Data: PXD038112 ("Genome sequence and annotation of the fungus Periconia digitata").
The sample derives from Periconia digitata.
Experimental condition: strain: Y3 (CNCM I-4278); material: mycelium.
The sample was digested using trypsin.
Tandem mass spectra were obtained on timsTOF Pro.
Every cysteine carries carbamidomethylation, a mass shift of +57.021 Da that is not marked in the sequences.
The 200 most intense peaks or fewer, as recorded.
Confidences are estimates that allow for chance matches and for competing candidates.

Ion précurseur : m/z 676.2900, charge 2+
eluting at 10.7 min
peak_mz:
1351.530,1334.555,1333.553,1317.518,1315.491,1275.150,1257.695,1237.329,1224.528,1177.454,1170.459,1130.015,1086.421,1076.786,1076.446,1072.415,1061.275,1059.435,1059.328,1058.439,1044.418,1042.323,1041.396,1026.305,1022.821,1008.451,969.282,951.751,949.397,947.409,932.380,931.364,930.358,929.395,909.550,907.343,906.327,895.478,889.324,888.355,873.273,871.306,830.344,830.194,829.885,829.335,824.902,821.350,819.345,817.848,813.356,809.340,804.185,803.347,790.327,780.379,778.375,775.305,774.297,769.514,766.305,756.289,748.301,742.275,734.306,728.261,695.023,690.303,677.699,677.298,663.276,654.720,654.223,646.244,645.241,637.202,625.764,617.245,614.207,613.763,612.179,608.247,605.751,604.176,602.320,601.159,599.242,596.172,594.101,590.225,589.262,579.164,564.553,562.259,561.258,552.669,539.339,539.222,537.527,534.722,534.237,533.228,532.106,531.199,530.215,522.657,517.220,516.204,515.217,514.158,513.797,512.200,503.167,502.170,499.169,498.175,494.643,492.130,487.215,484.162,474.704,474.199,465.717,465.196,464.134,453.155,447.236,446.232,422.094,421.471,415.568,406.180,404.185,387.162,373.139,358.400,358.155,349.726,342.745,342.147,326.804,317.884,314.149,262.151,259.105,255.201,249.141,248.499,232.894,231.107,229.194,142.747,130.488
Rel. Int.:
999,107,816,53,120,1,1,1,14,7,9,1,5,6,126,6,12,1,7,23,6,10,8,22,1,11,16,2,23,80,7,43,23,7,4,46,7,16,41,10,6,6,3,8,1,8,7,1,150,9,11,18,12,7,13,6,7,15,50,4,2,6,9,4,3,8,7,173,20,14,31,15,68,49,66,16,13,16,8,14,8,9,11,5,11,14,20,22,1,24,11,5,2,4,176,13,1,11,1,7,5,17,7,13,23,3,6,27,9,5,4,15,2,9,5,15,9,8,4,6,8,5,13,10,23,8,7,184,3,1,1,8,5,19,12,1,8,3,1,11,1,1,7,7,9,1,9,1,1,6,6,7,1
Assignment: QFEQEEDPSSR
Conf.: very high
Runners-up: none found
Chemical formula: C55H82N16O24
Mass error: -2.5 ppm
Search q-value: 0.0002
Residues whose order the peaks leave open: Q1-F2, P8-S9
Ion assignments:
446.232	y4+
561.258	y5+
690.303	y6+
819.345	y7+
1076.446	y9+
947.409	y8+
645.241	b5-NH3+
774.297	b6-NH3+
646.244	b5-NH3+ M+1
889.324	b7-NH3+
516.204	b4-NH3+
530.215	y9-NH3++
1058.439	y9-H2O+
387.162	b3-H2O+
533.228	b4+
775.305	b6-NH3+ M+1
465.196	y8-H2O++
259.105	b2-NH3+
515.217	b4-H2O+
929.395	y8-H2O+
906.327	b7+
447.236	y4+ M+1
1177.454	b10+
262.151	y2+
1072.415	b9-H2O+
474.199	y8++
562.259	y5+ M+1
1059.435	y9-H2O+ M+1